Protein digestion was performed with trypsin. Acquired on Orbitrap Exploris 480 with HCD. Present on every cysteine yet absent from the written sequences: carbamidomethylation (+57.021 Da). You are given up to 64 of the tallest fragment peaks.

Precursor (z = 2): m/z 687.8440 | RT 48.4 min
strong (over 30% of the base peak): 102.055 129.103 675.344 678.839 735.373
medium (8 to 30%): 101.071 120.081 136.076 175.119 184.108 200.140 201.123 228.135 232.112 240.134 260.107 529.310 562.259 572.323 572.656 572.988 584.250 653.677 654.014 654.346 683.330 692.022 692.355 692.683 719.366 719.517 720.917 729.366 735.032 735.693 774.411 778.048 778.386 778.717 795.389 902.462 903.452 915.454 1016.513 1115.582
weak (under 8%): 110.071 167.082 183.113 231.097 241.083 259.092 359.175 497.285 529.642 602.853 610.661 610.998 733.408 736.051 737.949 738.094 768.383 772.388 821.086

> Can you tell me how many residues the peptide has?
It contains 12 residues.

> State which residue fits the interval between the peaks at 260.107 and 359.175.
The spacing comes out at 99.068. That corresponds to valine (V), residue mass 99.068.

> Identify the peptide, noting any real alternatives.
1. QMVNQVISGENR | 99%

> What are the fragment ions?
175.119 -> y1+ +R, 562.259 -> y5+, 675.344 -> y6+ +I, 774.411 -> y7+ +V, 902.462 -> y8+ +Q, 1016.513 -> y9+ +N, 1115.582 -> y10+ +V, 260.107 -> b2+ +QM, 359.175 -> b3+ +V, 584.250 -> b5-NH3+, 101.071 -> a1+, 232.112 -> a2+, 678.839 -> precursor-H2O++, 102.055 -> imm(E)